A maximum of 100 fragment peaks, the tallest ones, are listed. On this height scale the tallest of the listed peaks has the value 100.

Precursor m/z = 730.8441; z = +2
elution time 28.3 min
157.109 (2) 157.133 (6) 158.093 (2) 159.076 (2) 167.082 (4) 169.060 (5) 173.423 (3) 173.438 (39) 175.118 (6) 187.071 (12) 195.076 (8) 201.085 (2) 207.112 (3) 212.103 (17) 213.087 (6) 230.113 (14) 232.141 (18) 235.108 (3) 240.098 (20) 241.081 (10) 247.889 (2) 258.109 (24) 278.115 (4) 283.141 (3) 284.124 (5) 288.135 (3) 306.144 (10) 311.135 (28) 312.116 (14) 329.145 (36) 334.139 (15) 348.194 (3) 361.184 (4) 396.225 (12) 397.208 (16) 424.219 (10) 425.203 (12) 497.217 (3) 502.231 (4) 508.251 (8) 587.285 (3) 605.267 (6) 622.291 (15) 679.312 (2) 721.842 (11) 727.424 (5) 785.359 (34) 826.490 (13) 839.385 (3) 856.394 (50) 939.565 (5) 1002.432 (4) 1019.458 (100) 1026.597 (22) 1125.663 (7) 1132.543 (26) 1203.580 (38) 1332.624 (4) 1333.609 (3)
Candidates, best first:
  QEAIYAYNFEGR (high)
Modifications: none; Bond coverage: 11 of 11; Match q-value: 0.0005; Protein: UTP--glucose-1-phosphate uridylyltransferase (gtaB, Q183E9); Taxon: Clostridioides difficile; Order taken from the database: none
Assigned peaks:
| m/z | ion |
|---|---|
| 1019.458 | y8 |
| 856.394 | y7 |
| 1203.580 | y10 |
| 329.145 | b3 |
| 785.359 | y6 |
| 311.135 | b3-H2O |
| 1132.543 | y9 |
| 258.109 | b2 |
| 240.098 | b2-H2O |
| 232.141 | y2 |
| 622.291 | y5 |
| 334.139 | FEG internal |
| 230.113 | a2 |
| 312.116 | b3-NH3 |
| 187.071 | EG internal |
| 425.203 | b4-NH3 |
| 721.842 | precursor-H2O++ |
| 241.081 | b2-NH3 |
| 424.219 | b4-H2O |
| 508.251 | y4 |
| 175.118 | y1 |
| 605.267 | y5-NH3 |
| 169.060 | EG-H2O internal |
| 1002.432 | y8-NH3 |
| 361.184 | y3 |
| 278.115 | YN internal |
| 1332.624 | y11 |
| 207.112 | YA-CO internal |
| 587.285 | b5-H2O |
| 235.108 | YA internal |
| 348.194 | AIY internal |
| 157.109 | y1-H2O |
| 159.076 | EG-CO internal |
| 201.085 | EA internal |
| 158.093 | y1-NH3 |

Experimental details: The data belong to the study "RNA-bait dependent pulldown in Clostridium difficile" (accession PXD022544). organism=Clostridioides difficile 630. Experimental condition: strain: 630; material: cell lysate; extract: RNA-bait pull-down eluate (streptavidin beads). Enzyme used for proteolysis: trypsin. Spectra from Orbitrap Fusion, fragmentation method HCD.